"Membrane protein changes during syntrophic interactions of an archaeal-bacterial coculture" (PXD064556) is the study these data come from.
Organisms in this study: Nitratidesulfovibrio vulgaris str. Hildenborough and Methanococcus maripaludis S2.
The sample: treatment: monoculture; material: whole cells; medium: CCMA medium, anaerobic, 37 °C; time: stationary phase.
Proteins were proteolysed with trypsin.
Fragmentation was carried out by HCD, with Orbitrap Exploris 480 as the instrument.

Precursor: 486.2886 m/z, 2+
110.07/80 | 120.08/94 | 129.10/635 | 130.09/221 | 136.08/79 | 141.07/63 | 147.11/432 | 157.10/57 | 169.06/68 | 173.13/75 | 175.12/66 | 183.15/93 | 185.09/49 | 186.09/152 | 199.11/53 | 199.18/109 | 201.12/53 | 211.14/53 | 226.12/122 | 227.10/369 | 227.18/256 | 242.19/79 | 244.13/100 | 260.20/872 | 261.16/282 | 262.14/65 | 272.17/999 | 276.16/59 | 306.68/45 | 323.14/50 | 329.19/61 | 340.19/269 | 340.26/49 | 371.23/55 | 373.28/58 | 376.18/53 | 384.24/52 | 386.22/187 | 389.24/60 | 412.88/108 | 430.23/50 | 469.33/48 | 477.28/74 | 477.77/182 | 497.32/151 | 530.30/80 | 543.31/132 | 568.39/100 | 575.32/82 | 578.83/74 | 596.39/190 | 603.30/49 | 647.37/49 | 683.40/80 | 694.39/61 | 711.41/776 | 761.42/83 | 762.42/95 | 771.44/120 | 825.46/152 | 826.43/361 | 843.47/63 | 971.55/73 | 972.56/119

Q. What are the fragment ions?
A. 129.10 is y1-H2O | 130.09 is y1-NH3 | 147.11 is y1 | 244.13 is y2-NH3 | 261.16 is y2 | 376.18 is y3 | 384.24 is b3 | 469.33 is a4 | 477.28 is parent-H2O++ | 477.77 is parent-NH3++ | 497.32 is b4 | 568.39 is a5 | 596.39 is b5 | 694.39 is b6-NH3 | 711.41 is b6 | 825.46 is b7

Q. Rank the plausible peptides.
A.
* RLNLVDNK 0.99